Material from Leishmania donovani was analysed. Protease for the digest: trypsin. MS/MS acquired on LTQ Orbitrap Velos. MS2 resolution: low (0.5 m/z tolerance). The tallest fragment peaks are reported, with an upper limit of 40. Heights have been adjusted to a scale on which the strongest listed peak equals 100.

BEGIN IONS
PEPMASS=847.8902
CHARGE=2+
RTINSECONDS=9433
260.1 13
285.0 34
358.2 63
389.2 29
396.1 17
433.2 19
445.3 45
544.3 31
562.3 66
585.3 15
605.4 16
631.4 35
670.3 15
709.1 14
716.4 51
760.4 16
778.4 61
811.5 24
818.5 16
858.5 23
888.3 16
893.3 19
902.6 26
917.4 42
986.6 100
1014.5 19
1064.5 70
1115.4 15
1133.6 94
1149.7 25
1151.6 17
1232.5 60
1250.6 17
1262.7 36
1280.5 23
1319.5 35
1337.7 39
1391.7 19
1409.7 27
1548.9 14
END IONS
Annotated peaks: 358.2 is y3, 433.2 is b3, 445.3 is y4, 544.3 is y5, 562.3 is b4, 631.4 is y6, 760.4 is y7-H2O, 778.4 is y7, 818.5 is a6, 917.4 is b7, 986.6 is y9, 1064.5 is b8, 1133.6 is y10, 1151.6 is b9, 1232.5 is b10-H2O, 1250.6 is b10, 1262.7 is y11, 1319.5 is b11-H2O, 1337.7 is b11
Best hit: (+42.01)-MMQEFHAFSVSPNK - 0.99
Modified residues: acetylation on the N-terminus
Chemical formula: C75H111N19O22S2
Calculated mass: 1693.7592 Da
Precursor mass error: +3.9 ppm
Backbone bonds with an ion: 8 of 13
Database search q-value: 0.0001